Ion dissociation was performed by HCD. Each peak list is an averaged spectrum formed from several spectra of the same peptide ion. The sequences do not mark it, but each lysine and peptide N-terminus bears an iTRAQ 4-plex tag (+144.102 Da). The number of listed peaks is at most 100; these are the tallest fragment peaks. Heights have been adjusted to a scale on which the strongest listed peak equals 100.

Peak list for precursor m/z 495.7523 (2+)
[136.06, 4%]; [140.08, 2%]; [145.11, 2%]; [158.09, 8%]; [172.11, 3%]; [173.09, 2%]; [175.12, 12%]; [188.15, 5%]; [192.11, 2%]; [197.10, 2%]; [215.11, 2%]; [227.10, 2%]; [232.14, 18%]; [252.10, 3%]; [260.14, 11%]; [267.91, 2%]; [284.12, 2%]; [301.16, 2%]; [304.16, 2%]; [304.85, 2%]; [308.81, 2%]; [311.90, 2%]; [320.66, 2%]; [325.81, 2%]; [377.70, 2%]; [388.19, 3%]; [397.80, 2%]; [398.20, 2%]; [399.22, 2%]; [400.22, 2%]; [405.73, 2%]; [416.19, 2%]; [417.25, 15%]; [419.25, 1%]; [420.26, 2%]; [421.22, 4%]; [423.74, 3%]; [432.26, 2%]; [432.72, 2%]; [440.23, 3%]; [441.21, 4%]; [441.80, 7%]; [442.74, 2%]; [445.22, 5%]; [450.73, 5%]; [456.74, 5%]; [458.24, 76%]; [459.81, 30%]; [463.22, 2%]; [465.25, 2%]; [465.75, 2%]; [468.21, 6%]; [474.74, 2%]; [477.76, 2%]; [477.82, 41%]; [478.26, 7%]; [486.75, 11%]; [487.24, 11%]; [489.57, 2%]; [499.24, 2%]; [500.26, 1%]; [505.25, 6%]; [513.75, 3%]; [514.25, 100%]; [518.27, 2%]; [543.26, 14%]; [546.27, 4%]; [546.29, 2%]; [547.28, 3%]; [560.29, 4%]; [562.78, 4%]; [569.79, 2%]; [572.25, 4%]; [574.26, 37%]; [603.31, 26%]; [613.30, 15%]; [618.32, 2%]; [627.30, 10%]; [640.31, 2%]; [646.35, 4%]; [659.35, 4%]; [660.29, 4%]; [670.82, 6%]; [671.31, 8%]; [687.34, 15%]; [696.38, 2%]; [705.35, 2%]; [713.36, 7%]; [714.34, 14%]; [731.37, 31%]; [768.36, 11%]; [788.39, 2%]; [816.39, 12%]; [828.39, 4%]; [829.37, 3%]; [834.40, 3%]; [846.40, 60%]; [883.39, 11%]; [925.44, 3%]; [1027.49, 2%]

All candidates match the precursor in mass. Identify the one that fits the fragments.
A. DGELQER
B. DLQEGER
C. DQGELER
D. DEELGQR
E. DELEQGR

Answer: C
Per candidate, the matched b and y ions number 6 for A, 6 for B, 12 for C, 4 for D and 5 for E.

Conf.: near certain, 99%
Peak labels:
b4	574.26
y6	731.37
y5	603.31
a1	232.14
b5	687.34
y3	417.25
y6-NH3	714.34
b6	816.39
y1	175.12
b1	260.14
prec-H2O^2	486.75
prec-NH3^2	487.24
y1-NH3	158.09
y6-H2O	713.36
b3	445.22
a5	659.35
a4	546.27
b2	388.19
y4	546.29
cleaved tag	145.11
y3-NH3	400.22
y2	304.16
a6	788.39